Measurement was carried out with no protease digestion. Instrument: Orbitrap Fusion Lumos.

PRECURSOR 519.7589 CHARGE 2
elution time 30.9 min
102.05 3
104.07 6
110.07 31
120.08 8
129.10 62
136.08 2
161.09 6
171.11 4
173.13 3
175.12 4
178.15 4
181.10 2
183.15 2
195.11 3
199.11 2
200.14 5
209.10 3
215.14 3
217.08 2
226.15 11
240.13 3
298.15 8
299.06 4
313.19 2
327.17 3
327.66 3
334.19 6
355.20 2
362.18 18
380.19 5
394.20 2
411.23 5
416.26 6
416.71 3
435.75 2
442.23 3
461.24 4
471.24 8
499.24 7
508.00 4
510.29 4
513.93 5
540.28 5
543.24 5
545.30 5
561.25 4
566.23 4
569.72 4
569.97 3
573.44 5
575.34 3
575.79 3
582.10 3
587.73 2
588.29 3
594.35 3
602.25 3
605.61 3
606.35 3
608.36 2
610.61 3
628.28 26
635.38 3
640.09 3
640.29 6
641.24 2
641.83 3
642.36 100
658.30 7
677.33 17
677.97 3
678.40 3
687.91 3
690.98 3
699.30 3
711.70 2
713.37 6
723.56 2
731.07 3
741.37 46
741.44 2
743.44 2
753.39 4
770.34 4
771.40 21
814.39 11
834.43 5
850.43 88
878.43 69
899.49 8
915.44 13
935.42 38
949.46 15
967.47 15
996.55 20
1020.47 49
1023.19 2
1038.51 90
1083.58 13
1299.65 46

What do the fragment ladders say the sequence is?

The neutral mass is 1037.503 Da for the 2+ precursor at m/z 519.7589.

y-ion ladder, read starting at the C-terminus, from H2O plus a proton (19.018):
y2 161.09: +142.07 = maybe A + A
y3 298.15: +137.06 = H
y4 411.23: +113.08 = L/I
y5 540.28: +129.05 = E
y6 677.33: +137.05 = H
y7 814.39: +137.06 = H
From the final y ion to the whole peptide (MH+): 224.12 = an unresolved gap

b ions: N-terminus first, starting mass one proton (1.007):
b? 362.18: +361.17 = an unresolved gap
b? 499.24: +137.06 = H
b? 628.28: +129.04 = E
b? 741.37: +113.09 = L/I
b? 878.43: +137.06 = H
b? 949.46: +71.03 = A
Last b -> MH+ - H2O (whole peptide): 71.04 = A

The steps fix [224.12]HHELHAA, where a mass stands for residues that they leave open. Read L as L or I.

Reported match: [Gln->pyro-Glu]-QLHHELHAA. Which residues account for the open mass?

[Gln->pyro-Glu]-QL weighs 224.116, for the gap of 224.12.
The peptide's calculated mass is 1037.504 Da.

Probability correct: 99%
Annotated peaks: {"161.09": "y2", "298.15": "y3", "411.23": "y4", "540.28": "y5", "677.33": "y6", "814.39": "y7", "362.18": "b3", "499.24": "b4", "628.28": "b5", "741.37": "b6", "878.43": "b7", "949.46": "b8", "334.19": "a3", "471.24": "a4", "713.37": "a6", "850.43": "a7", "1038.51": "precursor", "380.19": "int. HEL", "102.05": "imm(E)", "110.07": "imm(H)"}